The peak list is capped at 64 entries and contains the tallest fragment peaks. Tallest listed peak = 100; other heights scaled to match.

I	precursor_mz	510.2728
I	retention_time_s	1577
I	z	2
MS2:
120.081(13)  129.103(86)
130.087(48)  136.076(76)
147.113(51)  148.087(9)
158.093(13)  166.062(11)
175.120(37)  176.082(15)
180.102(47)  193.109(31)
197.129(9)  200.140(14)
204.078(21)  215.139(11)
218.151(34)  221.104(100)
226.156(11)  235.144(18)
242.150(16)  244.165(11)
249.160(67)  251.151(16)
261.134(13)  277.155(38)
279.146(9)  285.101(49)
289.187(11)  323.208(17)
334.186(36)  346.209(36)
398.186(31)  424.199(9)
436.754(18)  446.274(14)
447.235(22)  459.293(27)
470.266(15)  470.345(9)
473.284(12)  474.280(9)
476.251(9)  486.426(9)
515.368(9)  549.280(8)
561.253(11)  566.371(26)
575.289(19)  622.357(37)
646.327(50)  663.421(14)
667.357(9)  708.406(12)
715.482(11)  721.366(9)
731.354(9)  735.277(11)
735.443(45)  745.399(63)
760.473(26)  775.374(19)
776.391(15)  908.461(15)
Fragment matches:
147.113	y1 +K
218.151	y2 +A
289.187	y3 +A
346.209	y4 +G
459.293	y5 +L
622.357	y6 +Y
735.443	y7 +L
436.754	y8²⁺ +H
285.101	b2 +M[Oxidation]H
398.186	b3 +L
561.253	b4 +Y
731.354	b6 +LG
129.103	y1-H2O
130.087	y1-NH3
200.140	y2-H2O
221.104	b2-CH4SO
334.186	b3-CH4SO
667.357	b6-CH4SO
242.150	internal LGA
136.076	imm Y
Ranking:
1. M[Oxidation]HLYLGAAK (firm, 99%)
Modifications: oxidation on M1
Elemental formula: C46H74N12O12S
Precursor error: +4.0 ppm
Explained intensity: 47%
Bonds covered: 8 of 8
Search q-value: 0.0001

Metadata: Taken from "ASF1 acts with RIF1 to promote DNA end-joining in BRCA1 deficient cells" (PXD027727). The biological source of the sample is Homo sapiens. Experimental condition: strain: HEK293T; material: cells; genotype: SFB tag knock-in at endogenous RIF1 N-terminus; treatment: bait: SFB-RIF1; extract: soluble fraction, tandem affinity purification. The enzyme used for digestion was trypsin. Spectra from Q Exactive HF, fragmentation method HCD.